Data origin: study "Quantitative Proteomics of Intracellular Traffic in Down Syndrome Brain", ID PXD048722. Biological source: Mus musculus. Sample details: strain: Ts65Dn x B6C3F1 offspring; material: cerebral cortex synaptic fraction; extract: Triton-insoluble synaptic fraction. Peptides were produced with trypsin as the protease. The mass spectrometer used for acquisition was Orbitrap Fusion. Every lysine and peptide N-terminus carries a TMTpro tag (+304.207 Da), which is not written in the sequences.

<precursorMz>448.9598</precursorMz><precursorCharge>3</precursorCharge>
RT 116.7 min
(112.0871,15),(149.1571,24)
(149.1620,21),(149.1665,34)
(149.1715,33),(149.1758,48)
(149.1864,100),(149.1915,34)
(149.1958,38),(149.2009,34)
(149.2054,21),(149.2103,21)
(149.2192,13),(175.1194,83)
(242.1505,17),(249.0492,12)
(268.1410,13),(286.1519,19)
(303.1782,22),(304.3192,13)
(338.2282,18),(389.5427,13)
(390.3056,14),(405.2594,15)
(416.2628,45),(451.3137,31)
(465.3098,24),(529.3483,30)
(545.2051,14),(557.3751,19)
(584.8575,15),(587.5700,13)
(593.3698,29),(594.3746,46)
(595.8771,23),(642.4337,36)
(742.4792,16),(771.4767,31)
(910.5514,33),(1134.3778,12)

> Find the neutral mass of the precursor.
Result 1343.858 Da; calc: (m/z − 1.00728) × 3.

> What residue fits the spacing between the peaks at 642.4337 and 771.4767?
The gap amounts to 129.0430; the matching residue is glutamate (E) at residue mass 129.0426.

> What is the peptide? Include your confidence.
{"LRELLIQR": "99%"}

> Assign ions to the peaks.
* 112.0871 = imm R-NH3
* 175.1194 = y_1
* 286.1519 = y_2-NH3
* 303.1782 = y_2
* 390.3056 = a_1
* 416.2628 = y_3
* 465.3098 = b_5++
* 529.3483 = y_4
* 557.3751 = b_2-NH3
* 642.4337 = y_5
* 771.4767 = y_6
* 910.5514 = y_7-NH3

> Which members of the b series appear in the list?
b5.

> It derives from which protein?
Coronin-2A (Coro2a, Q8C0P5), residues 496 to 503.

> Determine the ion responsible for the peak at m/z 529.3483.
The identity of the m/z 529.3483 peak is y_4: the last 4 residues (LIQR), charge 1+.